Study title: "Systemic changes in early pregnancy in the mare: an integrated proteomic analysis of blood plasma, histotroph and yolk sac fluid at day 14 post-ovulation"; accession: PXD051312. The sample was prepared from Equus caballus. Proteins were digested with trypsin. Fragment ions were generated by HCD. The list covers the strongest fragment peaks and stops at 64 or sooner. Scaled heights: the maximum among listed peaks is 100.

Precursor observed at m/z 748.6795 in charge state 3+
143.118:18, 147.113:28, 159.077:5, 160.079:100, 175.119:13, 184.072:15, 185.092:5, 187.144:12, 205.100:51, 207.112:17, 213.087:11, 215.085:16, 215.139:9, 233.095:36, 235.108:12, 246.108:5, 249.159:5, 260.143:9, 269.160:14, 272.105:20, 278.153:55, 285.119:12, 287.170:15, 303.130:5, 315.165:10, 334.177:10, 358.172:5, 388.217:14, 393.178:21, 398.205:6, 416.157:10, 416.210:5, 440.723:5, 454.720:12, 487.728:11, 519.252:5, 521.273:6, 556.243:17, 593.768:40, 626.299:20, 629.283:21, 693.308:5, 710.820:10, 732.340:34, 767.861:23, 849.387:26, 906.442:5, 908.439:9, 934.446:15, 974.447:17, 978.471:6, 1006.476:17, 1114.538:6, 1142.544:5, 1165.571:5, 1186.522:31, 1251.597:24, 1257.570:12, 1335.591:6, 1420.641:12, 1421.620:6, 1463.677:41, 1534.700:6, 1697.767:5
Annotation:
147.113,y_1
159.077,int. TG
185.092,int. SP
205.100,a_2
207.112,int. YA-CO
213.087,int. PD
215.085,b_2-H2O
233.095,b_2
235.108,int. YA
246.108,int. TGS
260.143,y_2-H2O
272.105,b_3-H2O
278.153,y_2
303.130,int. TGSG
315.165,int. GSGI
334.177,int. GIY
393.178,y_3
416.157,b_5-H2O
556.243,y_4
626.299,y_10(2+)
693.308,y_5
732.340,y_12(2+)
767.861,y_13(2+)
849.387,y_14(2+)
934.446,y_16(2+)
1006.476,y_18(2+)
1251.597,y_10
1463.677,y_12
1534.700,y_13
1697.767,y_14
Top hit: MTGSGIYAPDSPRAFHYDMK - near certain
Modifications: none
Elemental formula: C99H146N26O30S2
Calculated monoisotopic mass: 2243.0140 Da
Cleavages seen: 11 of 19
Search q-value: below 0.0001
Organism: Equus caballus
Neutral mass: 2243.017 Da
Order not shown by the fragments: M1-T2, G3-S4, G5-I6, P9-D10, S11-F15